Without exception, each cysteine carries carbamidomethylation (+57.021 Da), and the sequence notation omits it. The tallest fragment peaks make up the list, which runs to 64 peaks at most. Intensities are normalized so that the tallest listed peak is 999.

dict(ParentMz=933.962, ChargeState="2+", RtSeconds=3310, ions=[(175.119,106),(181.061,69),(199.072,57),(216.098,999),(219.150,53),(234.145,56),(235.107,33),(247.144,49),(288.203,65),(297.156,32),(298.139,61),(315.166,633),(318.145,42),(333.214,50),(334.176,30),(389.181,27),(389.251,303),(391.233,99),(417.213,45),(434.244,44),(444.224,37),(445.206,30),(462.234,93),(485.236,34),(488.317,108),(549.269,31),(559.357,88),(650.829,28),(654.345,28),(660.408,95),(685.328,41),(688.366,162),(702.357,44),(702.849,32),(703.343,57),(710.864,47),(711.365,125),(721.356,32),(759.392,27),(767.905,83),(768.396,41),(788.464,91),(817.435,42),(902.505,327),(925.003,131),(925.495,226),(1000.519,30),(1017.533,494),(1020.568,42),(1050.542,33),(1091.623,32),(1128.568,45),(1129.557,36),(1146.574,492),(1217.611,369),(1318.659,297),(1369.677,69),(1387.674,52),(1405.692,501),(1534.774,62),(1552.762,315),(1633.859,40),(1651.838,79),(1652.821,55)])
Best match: SQVFSTAEDNQTAVTIR
Conf.: 0.99
Other possibilities: n/a
Mods: none
Chemical formula: C78H127N23O30
Monoisotopic mass: 1865.9119 Da
Explained intensity: 77%
Bond coverage: 15 of 16
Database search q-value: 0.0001
Annotated peaks: 175.119 (y1+), 199.072 (b2-NH3+), 216.098 (b2+), 219.150 (int. VF-CO), 235.107 (int. FS), 247.144 (int. VF), 288.203 (y2+), 297.156 (b3-H2O+), 298.139 (b3-NH3+), 315.166 (b3+), 334.176 (int. VFS), 389.251 (y3+), 444.224 (b4-H2O+), 445.206 (b4-NH3+), 462.234 (b4+), 488.317 (y4+), 549.269 (b5+), 559.357 (y5+), 650.829 (y12-H2O++), 660.408 (y6+), 703.343 (y13++), 721.356 (b7+), 788.464 (y7+), 902.505 (y8+), 1017.533 (y9+), 1128.568 (y10-H2O+), 1129.557 (y10-NH3+), 1146.574 (y10+), 1217.611 (y11+), 1318.659 (y12+), 1387.674 (y13-H2O+), 1405.692 (y13+), 1552.762 (y14+), 1651.838 (y15+)

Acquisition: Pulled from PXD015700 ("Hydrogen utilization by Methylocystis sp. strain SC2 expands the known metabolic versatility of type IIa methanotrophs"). Derived from Methylocystis hydrogenophila. Digestion was done with trypsin. The data come from Q Exactive.